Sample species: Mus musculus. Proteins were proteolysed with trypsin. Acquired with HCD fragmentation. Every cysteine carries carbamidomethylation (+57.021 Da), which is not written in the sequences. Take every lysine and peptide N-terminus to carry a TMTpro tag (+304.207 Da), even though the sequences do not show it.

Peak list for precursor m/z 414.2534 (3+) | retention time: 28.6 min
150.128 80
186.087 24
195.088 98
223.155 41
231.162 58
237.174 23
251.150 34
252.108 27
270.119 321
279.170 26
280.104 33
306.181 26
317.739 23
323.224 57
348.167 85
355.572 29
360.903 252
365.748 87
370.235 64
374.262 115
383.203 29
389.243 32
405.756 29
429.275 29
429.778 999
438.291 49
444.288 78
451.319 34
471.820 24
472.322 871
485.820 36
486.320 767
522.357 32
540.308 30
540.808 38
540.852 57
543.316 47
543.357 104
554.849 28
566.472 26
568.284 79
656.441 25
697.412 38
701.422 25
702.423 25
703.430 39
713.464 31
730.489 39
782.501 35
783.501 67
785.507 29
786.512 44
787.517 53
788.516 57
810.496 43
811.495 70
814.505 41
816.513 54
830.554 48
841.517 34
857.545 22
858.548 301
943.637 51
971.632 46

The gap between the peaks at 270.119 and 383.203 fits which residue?
The observed gap, 113.084, agrees with the residue mass of leucine or isoleucine (L/I), 113.084.

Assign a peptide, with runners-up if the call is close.
RVLGQLHGG (99%)

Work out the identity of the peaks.
270.119: y3
383.203: y4
568.284: y6
231.162: b1(2+)
730.489: b4
365.748: b4(2+)
858.548: b5
429.778: b5(2+)
971.632: b6
486.320: b6(2+)
554.849: b7(2+)
252.108: y3-18
543.357: b2-17
656.441: b3-17
713.464: b4-17
841.517: b5-17
830.554: a5
943.637: a6
186.087: int(GQ)
195.088: int(HG)
223.155: int(LH-28)
251.150: int(LH)

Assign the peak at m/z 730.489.
What appears at m/z 730.489 is b4, namely the first 4 residues (RVLG), charge 1+.